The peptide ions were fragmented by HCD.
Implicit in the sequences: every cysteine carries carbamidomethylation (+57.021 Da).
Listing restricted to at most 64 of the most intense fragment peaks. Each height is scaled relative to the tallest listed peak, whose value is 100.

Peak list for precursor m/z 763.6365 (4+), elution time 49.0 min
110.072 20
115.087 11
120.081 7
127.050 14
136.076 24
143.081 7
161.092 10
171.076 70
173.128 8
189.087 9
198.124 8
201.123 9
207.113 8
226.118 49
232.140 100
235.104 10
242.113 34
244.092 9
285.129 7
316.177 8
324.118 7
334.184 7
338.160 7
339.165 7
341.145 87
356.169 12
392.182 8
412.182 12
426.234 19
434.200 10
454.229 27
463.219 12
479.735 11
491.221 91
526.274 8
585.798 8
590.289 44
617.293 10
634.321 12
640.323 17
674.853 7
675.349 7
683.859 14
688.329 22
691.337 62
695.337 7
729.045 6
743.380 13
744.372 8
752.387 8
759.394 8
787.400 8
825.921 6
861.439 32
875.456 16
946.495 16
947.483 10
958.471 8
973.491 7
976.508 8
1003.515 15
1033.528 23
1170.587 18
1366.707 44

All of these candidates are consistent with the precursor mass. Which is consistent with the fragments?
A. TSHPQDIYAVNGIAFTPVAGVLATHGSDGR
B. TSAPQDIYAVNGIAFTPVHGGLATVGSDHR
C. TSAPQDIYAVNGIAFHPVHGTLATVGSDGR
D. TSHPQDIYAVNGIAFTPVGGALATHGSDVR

It is C, TSAPQDIYAVNGIAFHPVHGTLATVGSDGR. For the b and y ions, the match counts are 4 for A, 6 for B, 18 for C and 1 for D.

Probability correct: 0.99
Peaks accounted for:
m/z 232.140: y2
m/z 434.200: y4
m/z 491.221: y5
m/z 590.289: y6
m/z 691.337: y7
m/z 875.456: y9
m/z 976.508: y10
m/z 1033.528: y11
m/z 1170.587: y12
m/z 585.798: y12(2+)
m/z 1366.707: y14
m/z 683.859: y14(2+)
m/z 752.387: y15(2+)
m/z 825.921: y16(2+)
m/z 861.439: y17(2+)
m/z 946.495: y19(2+)
m/z 1003.515: y20(2+)
m/z 189.087: b2
m/z 674.853: y14-H2O(2+)
m/z 675.349: y14-NH3(2+)
m/z 743.380: y15-H2O(2+)
m/z 171.076: b2-H2O
m/z 242.113: b3-H2O
m/z 339.165: b4-H2O
m/z 695.337: b7-H2O
m/z 161.092: a2
m/z 173.128: TV-CO internal
m/z 198.124: PQ-CO internal
m/z 201.123: TV internal
m/z 226.118: PQ internal
m/z 244.092: QD internal
m/z 341.145: PQD internal
m/z 356.169: AFH internal
m/z 392.182: DIY internal
m/z 412.182: APQD internal
m/z 454.229: PQDI internal
m/z 463.219: DIYA internal
m/z 617.293: PQDIY internal
m/z 688.329: PQDIYA internal
m/z 110.072: H immonium
m/z 120.081: F immonium
m/z 136.076: Y immonium